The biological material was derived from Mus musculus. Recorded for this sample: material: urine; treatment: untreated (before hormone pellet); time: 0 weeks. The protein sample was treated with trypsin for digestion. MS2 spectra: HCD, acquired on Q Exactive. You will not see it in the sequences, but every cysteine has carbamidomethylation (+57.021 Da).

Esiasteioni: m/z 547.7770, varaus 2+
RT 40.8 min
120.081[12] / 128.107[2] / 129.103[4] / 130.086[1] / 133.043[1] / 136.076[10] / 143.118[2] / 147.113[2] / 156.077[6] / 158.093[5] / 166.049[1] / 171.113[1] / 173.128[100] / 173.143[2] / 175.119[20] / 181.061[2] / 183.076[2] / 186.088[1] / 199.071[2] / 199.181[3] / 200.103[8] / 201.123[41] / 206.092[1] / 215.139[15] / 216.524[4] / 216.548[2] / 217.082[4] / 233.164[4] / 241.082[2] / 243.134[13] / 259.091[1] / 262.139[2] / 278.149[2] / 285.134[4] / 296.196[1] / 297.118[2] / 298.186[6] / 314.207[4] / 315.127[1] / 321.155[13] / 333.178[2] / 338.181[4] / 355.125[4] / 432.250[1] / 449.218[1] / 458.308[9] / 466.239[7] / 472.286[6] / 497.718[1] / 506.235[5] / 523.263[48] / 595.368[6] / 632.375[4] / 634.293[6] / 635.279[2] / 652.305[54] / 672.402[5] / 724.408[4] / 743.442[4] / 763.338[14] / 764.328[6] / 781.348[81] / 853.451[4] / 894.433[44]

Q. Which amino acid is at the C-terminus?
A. Arginine, symbol R.

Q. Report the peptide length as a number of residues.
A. Peptide length = 10 residues.

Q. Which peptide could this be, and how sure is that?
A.
1. SLIEEGGAYR [0.99]

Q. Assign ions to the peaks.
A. 175.119 y(1) +R; 338.181 y(2) +Y; 466.239 y(4) +GA; 523.263 y(5) +G; 652.305 y(6) +E; 781.348 y(7) +E; 894.433 y(8) +I; 201.123 b(2) +SL; 314.207 b(3) +I; 158.093 y(1)-NH3; 321.155 y(2)-NH3; 449.218 y(4)-NH3; 506.235 y(5)-NH3; 634.293 y(6)-H2O; 635.279 y(6)-NH3; 763.338 y(7)-H2O; 764.328 y(7)-NH3; 296.196 b(3)-H2O; 173.128 a(2); 186.088 int GGA; 215.139 int IE-CO; 241.082 int EE-H2O; 243.134 int IE; 259.091 int EE; 315.127 int EGGA; 136.076 Y immonium

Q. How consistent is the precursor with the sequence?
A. With a calculated m/z of 547.7775, the error comes to -0.9 ppm.

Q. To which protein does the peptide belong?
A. Lipocalin 11 (Lcn11, A2BHR2), residues 48 to 57.